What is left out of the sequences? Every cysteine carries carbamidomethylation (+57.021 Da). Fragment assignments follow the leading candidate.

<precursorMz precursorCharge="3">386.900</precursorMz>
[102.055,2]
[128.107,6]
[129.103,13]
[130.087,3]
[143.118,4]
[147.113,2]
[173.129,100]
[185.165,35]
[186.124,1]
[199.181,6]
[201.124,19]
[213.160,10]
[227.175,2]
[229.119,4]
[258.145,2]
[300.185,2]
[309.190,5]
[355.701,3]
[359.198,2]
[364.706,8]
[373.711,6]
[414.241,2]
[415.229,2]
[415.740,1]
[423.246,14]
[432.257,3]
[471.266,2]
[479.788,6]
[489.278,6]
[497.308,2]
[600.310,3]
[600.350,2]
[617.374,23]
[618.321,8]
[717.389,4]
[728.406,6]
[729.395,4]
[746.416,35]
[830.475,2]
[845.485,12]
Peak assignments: 147.113 -> y1; 432.257 -> y3; 617.374 -> y5; 309.190 -> y5++; 746.416 -> y6; 373.711 -> y6++; 845.485 -> y7; 423.246 -> y7++; 479.788 -> y8++; 201.124 -> b2; 129.103 -> y1-H2O; 130.087 -> y1-NH3; 258.145 -> y2-H2O; 415.229 -> y3-NH3; 600.350 -> y5-NH3; 300.185 -> y5-H2O++; 728.406 -> y6-H2O; 729.395 -> y6-NH3; 364.706 -> y6-H2O++; 173.129 -> a2; 185.165 -> internal IV-CO; 186.124 -> internal GK; 199.181 -> internal LI-CO; 213.160 -> internal IV; 227.175 -> internal LI; 229.119 -> internal VE; 471.266 -> internal EGKR; 102.055 -> E immonium
Candidate: SLIVEGKREK [99%]
Theoretical neutral mass: 1157.6768 Da
Matched intensity: 88%
Bond coverage: 6 of 9
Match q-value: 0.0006
Protein: Protein DEK (Dek, Q7TNV0)
Protein positions: 55-64
Species: Mus musculus
Measured neutral mass: 1157.678 Da

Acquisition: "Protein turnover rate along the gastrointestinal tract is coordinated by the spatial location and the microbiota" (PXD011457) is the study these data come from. Taxon: Mus musculus. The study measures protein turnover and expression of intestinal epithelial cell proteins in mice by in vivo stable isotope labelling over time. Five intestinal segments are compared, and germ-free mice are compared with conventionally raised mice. The sample: fraction: SAX fraction pH 11. The proteins underwent trypsin digestion. Ion dissociation was performed by HCD.